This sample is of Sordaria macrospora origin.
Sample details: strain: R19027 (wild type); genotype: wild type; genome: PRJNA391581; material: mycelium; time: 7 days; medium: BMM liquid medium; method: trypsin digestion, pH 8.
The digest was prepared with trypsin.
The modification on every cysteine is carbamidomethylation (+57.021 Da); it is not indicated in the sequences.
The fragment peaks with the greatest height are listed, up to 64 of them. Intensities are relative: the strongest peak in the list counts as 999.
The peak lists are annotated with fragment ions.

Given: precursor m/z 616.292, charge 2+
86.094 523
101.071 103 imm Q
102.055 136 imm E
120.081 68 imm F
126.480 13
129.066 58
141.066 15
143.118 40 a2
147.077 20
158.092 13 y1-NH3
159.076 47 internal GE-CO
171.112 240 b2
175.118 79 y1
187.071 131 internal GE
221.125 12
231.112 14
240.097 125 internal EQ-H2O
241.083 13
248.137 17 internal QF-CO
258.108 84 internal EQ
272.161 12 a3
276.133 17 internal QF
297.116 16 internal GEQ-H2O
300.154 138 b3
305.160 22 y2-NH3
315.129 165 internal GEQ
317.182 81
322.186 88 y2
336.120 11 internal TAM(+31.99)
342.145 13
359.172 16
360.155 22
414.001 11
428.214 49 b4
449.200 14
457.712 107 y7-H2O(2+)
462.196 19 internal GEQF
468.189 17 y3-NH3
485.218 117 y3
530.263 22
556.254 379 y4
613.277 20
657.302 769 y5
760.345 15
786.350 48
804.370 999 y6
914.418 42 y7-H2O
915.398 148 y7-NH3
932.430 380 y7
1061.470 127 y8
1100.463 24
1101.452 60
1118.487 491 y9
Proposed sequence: IGEQFTAM(+31.99)FR
How sure: high, 90%
Chemical formula: C54H82N14O17S
Theoretical neutral mass: 1230.5703 Da
Explained intensity: 84%
Backbone bonds with an ion: 9 of 9
Residues whose order the peaks leave open: none